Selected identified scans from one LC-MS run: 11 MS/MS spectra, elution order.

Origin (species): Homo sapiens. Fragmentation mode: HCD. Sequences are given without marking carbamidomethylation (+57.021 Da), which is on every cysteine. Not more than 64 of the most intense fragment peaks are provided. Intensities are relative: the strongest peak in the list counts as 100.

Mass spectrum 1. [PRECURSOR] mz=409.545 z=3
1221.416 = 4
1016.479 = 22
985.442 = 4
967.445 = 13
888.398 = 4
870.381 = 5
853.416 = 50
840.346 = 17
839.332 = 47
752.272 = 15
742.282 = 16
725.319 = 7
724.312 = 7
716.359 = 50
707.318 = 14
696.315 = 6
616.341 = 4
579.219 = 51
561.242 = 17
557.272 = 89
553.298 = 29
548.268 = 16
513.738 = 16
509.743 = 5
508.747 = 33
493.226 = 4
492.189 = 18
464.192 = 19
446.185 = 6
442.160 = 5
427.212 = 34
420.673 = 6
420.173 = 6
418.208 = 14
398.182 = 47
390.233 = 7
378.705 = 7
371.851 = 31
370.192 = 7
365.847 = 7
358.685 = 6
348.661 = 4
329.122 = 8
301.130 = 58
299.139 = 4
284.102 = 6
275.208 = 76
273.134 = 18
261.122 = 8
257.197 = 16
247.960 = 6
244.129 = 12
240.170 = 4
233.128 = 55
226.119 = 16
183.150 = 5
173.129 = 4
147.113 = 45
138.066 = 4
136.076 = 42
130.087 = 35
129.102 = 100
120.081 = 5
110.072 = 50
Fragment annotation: 147.113 y1, 275.208 y2, 390.233 y3, 553.298 y4, 716.359 y5, 358.685 y5++, 853.416 y6, 427.212 y6++, 1016.479 y7, 508.747 y7++, 557.272 y8++, 371.851 y8+++, 129.102 y1-H2O, 130.087 y1-NH3, 257.197 y2-H2O, 418.208 y6-H2O++, 548.268 y8-H2O++, 183.150 a2, 233.128 internal-PY-CO, 244.129 internal-DK, 261.122 internal-PY, 273.134 internal-YH-CO, 301.130 internal-YH, 398.182 internal-PYH, 442.160 internal-YYD, 464.192 internal-YHY, 561.242 internal-PYHY, 579.219 internal-HYYD, 724.312 internal-PYHYY, 839.332 internal-PYHYYD, 110.072 imm H, 136.076 imm Y
Call: LPYHYYDKK
How sure: almost certain
Taxon: Homo sapiens

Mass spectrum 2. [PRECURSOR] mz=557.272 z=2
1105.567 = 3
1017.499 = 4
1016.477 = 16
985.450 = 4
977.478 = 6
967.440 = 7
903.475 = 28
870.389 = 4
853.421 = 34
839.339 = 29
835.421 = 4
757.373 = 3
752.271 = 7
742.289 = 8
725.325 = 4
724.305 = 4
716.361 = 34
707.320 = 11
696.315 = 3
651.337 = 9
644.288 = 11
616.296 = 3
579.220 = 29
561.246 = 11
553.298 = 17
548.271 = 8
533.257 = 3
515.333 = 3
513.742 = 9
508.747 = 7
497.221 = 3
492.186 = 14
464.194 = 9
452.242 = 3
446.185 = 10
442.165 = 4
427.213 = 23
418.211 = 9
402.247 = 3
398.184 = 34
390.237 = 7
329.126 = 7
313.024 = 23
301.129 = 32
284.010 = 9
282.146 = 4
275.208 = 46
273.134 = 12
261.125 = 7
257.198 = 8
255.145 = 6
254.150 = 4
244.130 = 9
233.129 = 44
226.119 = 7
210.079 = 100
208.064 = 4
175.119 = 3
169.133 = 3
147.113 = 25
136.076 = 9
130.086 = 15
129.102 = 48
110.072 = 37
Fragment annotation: 147.113 y1, 275.208 y2, 390.237 y3, 553.298 y4, 716.361 y5, 853.421 y6, 427.213 y6++, 1016.477 y7, 508.747 y7++, 261.125 b2, 398.184 b3, 561.246 b4, 724.305 b5, 839.339 b6, 967.440 b7, 129.102 y1-H2O, 130.086 y1-NH3, 257.198 y2-H2O, 835.421 y6-H2O, 418.211 y6-H2O++, 233.129 a2, 696.315 a5, 548.271 p-H2O++, 244.130 internal-DK, 273.134 internal-YH-CO, 301.129 internal-YH, 442.165 internal-YYD, 464.194 internal-YHY, 579.220 internal-HYYD, 110.072 imm H, 136.076 imm Y
Call: PYHYYDKK
How sure: almost certain
Taxon: Homo sapiens

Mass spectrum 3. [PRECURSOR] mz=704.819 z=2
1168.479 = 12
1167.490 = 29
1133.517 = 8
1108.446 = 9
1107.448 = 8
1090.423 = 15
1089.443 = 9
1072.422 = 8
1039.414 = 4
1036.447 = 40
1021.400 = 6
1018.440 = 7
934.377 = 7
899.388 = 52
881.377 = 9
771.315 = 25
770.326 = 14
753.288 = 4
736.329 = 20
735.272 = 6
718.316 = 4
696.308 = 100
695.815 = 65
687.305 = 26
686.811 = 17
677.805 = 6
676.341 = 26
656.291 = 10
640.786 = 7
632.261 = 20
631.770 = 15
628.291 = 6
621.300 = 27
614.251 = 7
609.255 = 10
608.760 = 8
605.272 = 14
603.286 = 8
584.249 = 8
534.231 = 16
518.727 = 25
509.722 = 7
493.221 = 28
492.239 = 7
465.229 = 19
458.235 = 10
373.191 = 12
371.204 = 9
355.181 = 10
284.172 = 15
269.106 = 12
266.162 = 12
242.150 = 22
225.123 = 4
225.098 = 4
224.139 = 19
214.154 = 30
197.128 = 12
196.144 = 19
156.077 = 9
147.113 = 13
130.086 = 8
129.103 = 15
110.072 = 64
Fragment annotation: 147.113 y1, 284.172 y2, 371.204 y3, 458.235 y4, 621.300 y5, 736.329 y6, 899.388 y7, 1036.447 y8, 518.727 y8++, 1167.490 y9, 584.249 y9++, 640.786 y10++, 242.150 b2, 373.191 b3, 631.770 b10++, 129.103 y1-H2O, 130.086 y1-NH3, 266.162 y2-H2O, 603.286 y5-H2O, 718.316 y6-H2O, 881.377 y7-H2O, 1018.440 y8-H2O, 509.722 y8-H2O++, 224.139 b2-H2O, 225.123 b2-NH3, 355.181 b3-H2O, 492.239 b4-H2O, 493.221 b4-NH3, 656.291 b5-NH3, 770.326 b6-H2O, 771.315 b6-NH3, 934.377 b7-NH3, 1021.400 b8-NH3, 1107.448 b9-H2O, 1108.446 b9-NH3, 214.154 a2, 695.815 p-H2O++, 696.308 p-NH3++, 225.098 internal-SH, 269.106 internal-MH, 110.072 imm H
Call: QLMHYDYSSHK
How sure: almost certain
Taxon: Homo sapiens

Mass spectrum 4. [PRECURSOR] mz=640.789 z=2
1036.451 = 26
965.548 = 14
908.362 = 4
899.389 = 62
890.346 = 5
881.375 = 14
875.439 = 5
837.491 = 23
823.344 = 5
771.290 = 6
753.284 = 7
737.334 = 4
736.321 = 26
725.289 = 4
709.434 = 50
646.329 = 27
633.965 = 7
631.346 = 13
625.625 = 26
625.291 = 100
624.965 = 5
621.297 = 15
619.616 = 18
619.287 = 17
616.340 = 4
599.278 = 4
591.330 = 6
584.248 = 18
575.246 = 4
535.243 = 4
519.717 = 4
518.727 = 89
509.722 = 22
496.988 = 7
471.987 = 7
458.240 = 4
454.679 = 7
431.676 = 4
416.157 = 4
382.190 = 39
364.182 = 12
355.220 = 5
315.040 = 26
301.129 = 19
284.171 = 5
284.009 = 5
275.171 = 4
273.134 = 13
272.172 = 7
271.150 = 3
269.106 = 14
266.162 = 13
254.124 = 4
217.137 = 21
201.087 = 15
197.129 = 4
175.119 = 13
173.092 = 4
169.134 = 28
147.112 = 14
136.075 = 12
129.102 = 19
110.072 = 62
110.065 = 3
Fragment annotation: 147.112 y1, 284.171 y2, 458.240 y4, 621.297 y5, 736.321 y6, 899.389 y7, 1036.451 y8, 518.727 y8++, 584.248 y9++, 382.190 b3, 823.344 b6, 129.102 y1-H2O, 266.162 y2-H2O, 881.375 y7-H2O, 509.722 y8-H2O++, 575.246 y9-H2O++, 364.182 b3-H2O, 217.137 a2, 269.106 internal-MH, 273.134 internal-HY-CO, 301.129 internal-HY, 416.157 internal-HYD, 110.072 imm H, 136.075 imm Y
Call: LMHYDYSSHK
How sure: almost certain
Taxon: Homo sapiens

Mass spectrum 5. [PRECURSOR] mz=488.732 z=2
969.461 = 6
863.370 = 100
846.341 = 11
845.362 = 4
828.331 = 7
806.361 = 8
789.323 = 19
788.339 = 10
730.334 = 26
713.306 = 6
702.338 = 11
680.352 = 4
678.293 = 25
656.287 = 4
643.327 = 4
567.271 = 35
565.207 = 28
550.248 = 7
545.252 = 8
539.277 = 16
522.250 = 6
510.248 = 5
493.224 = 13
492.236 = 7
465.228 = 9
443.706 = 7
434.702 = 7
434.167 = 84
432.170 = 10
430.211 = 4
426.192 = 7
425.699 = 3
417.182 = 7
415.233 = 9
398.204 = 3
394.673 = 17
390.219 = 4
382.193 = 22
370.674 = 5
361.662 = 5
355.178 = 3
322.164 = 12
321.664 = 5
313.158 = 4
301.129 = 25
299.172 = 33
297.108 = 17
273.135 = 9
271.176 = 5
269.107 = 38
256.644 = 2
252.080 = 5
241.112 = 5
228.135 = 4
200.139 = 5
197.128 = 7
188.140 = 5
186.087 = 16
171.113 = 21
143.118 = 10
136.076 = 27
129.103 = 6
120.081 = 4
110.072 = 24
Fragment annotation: 297.108 y2, 434.167 y3, 565.207 y4, 678.293 y5, 863.370 y7, 171.113 b2, 299.172 b3, 680.352 b6, 788.339 y6-H2O, 789.323 y6-NH3, 394.673 y6-H2O++, 845.362 y7-H2O, 846.341 y7-NH3, 143.118 a2, 271.176 a3, 186.087 internal-GQ, 241.112 internal-MH-CO, 269.107 internal-MH, 273.135 internal-HY-CO, 301.129 internal-HY, 382.193 internal-LMH, 430.211 internal-GQLM, 432.170 internal-MHY, 510.248 internal-QLMH, 545.252 internal-LMHY, 110.072 imm H, 136.076 imm Y
Call: IGQLMHYD
How sure: almost certain
Taxon: Homo sapiens

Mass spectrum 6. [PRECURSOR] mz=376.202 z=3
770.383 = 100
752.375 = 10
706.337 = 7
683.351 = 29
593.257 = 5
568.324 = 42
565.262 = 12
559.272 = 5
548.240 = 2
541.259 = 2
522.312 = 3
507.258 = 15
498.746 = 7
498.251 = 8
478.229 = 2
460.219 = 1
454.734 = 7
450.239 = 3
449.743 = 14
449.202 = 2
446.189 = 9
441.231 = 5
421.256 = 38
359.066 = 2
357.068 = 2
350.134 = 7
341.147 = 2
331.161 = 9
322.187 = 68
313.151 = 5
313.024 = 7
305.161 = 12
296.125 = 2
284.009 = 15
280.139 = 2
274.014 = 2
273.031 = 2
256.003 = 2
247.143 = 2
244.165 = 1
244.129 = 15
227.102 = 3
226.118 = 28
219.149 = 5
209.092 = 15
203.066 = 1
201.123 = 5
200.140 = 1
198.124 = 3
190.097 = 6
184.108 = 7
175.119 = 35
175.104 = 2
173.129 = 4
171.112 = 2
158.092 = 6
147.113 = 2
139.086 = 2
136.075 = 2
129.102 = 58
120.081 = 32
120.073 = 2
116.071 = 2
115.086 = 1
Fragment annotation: 175.119 y1, 322.187 y2, 421.256 y3, 568.324 y4, 683.351 y5, 770.383 y6, 449.743 y7++, 507.258 y8++, 559.272 b5, 280.139 b5++, 706.337 b6, 158.092 y1-NH3, 305.161 y2-NH3, 752.375 y6-H2O, 441.231 y7-NH3++, 498.251 y8-H2O++, 498.746 y8-NH3++, 541.259 b5-H2O, 201.123 a2, 203.066 internal-SD, 219.149 internal-FV-CO, 244.129 internal-DK, 247.143 internal-FV, 313.151 internal-DKS-H2O, 331.161 internal-DKS, 350.134 internal-SDF, 446.189 internal-DKSD, 449.202 internal-SDFV, 478.229 internal-KSDF, 120.081 imm F
Call: IDKSDFVFR
How sure: almost certain

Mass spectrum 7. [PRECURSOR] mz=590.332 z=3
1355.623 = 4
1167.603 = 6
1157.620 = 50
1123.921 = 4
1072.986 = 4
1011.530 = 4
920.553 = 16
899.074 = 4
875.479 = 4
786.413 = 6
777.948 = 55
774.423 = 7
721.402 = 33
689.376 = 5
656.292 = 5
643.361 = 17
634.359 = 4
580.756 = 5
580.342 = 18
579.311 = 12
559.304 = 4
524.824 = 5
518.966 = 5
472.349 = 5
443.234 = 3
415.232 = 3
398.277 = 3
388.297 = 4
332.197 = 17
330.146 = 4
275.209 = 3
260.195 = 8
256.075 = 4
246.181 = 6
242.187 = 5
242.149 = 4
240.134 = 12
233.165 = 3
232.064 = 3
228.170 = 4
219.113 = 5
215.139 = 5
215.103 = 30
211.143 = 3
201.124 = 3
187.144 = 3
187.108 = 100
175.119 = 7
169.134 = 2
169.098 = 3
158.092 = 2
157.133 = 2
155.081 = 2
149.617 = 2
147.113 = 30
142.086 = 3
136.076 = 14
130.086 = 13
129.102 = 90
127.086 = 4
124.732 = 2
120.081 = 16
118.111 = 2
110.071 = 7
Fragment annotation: 147.113 y1, 275.209 y2, 388.297 y3, 875.479 y7, 1157.620 y10, 579.311 y10++, 643.361 y11++, 721.402 y13++, 777.948 y14++, 518.966 y14+++, 215.103 b2, 129.102 y1-H2O, 130.086 y1-NH3, 634.359 y11-H2O++, 187.108 a2, 228.170 internal-VK, 242.187 internal-LK, 398.277 internal-LGVK
Call: DVLGVKPNATQEELKK
How sure: almost certain
Taxon: Homo sapiens

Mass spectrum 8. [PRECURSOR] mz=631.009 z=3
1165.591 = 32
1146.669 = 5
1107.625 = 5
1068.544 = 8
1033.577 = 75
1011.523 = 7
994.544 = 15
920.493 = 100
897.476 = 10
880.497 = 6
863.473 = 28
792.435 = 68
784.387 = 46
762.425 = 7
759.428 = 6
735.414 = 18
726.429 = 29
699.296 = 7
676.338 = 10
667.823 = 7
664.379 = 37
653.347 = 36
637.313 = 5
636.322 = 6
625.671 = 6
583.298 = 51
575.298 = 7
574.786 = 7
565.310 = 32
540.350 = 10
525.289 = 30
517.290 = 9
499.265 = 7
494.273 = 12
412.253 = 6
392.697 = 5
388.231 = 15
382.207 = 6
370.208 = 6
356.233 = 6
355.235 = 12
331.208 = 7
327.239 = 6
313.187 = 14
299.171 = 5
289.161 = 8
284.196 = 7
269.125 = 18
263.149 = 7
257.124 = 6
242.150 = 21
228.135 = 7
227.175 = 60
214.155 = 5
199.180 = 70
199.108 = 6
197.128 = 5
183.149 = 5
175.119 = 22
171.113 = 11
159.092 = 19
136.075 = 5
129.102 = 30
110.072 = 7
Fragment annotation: 175.119 y1, 289.161 y2, 388.231 y3, 525.289 y4, 263.149 y4++, 653.347 y5, 784.387 y6, 392.697 y6++, 897.476 y7, 1011.523 y8, 1068.544 y9, 1165.591 y10, 583.298 y10++, 676.338 y11++, 356.233 b3, 540.350 b5, 726.429 b6, 880.497 b8, 994.544 b9, 1107.625 b10, 636.322 y5-NH3, 574.786 y10-NH3++, 667.823 y11-NH3++, 863.473 b8-NH3, 269.125 internal-PGN, 313.187 internal-QLA, 382.207 internal-PGNI, 412.253 internal-VQLA, 499.265 internal-QLAW, 110.072 imm H, 159.092 imm W
Call: KVQLAWPGNIMQHVNR
How sure: almost certain
Taxon: Homo sapiens

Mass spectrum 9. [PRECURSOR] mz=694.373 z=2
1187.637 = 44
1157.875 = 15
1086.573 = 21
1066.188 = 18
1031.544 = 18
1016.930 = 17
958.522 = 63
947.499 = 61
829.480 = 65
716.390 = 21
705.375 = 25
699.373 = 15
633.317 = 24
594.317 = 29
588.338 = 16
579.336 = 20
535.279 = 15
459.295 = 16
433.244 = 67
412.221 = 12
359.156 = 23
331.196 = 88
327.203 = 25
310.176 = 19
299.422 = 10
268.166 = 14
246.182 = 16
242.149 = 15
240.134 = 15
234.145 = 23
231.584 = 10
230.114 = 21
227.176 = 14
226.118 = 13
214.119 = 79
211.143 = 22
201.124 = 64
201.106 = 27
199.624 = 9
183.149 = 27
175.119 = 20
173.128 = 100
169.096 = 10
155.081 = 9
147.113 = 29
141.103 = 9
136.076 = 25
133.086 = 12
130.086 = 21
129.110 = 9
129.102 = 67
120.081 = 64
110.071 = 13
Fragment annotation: 147.113 y1, 234.145 y2, 331.196 y3, 459.295 y4, 588.338 y5, 716.390 y6, 829.480 y7, 958.522 y8, 1086.573 y9, 1187.637 y10, 594.317 y10++, 201.124 b2, 129.102 y1-H2O, 130.086 y1-NH3, 699.373 y6-NH3, 535.279 y9-NH3++, 412.221 b4-H2O, 173.128 a2, 230.114 internal-TQ, 242.149 internal-LQ, 359.156 internal-TQE
Call: SLTQELQEKPSK
How sure: almost certain
Taxon: Homo sapiens

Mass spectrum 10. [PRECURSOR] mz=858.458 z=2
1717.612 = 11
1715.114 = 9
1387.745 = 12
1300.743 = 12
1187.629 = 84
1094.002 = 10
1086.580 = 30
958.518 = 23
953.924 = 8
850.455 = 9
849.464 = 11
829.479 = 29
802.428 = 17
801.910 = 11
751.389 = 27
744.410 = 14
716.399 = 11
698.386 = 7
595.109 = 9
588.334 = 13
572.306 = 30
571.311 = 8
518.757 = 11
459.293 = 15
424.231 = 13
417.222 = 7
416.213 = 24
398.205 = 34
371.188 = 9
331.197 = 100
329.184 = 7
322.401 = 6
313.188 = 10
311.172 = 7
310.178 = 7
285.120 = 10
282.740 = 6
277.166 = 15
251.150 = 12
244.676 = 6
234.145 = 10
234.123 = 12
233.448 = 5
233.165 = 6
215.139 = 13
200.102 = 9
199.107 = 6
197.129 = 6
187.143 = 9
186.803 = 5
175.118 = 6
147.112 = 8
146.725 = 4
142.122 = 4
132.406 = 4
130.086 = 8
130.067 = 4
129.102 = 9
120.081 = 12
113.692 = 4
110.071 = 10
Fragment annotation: 147.112 y1, 234.145 y2, 331.197 y3, 459.293 y4, 588.334 y5, 716.399 y6, 829.479 y7, 958.518 y8, 1086.580 y9, 1187.629 y10, 1387.745 y12, 751.389 y13++, 801.910 y14++, 215.139 b2, 329.184 b3, 416.213 b4, 129.102 y1-H2O, 130.086 y1-NH3, 313.188 y3-H2O, 571.311 y5-NH3, 698.386 y6-H2O, 197.129 b2-H2O, 311.172 b3-H2O, 398.205 b4-H2O, 187.143 a2, 849.464 p-H2O++
Call: ITNSLTQELQEKPSK
How sure: highly likely
Taxon: Homo sapiens

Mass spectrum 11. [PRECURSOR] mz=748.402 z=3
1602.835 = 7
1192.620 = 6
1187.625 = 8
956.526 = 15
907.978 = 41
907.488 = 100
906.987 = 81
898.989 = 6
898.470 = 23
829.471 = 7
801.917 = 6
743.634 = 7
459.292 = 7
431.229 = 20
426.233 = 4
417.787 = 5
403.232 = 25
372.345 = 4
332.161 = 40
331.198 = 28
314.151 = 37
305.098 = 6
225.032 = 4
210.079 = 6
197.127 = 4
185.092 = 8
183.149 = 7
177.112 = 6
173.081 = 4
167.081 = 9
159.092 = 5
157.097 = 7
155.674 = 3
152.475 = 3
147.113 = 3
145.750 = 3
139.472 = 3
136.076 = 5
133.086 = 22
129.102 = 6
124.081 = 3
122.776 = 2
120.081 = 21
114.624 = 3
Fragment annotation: 147.113 y1, 331.198 y3, 459.292 y4, 829.471 y7, 1187.625 y10, 1602.835 y14, 801.917 y14++, 906.987 y16++, 956.526 y17++, 185.092 b2, 332.161 b3, 431.229 b4, 129.102 y1-H2O, 898.470 y16-NH3++, 167.081 b2-H2O, 314.151 b3-H2O, 157.097 a2, 403.232 a4, 197.127 internal-VP, 426.233 internal-PITN, 120.081 imm F, 907.488 y16++ iso1
Call: PSFVPITNSLTQELQEKPSK
How sure: highly likely
Taxon: Homo sapiens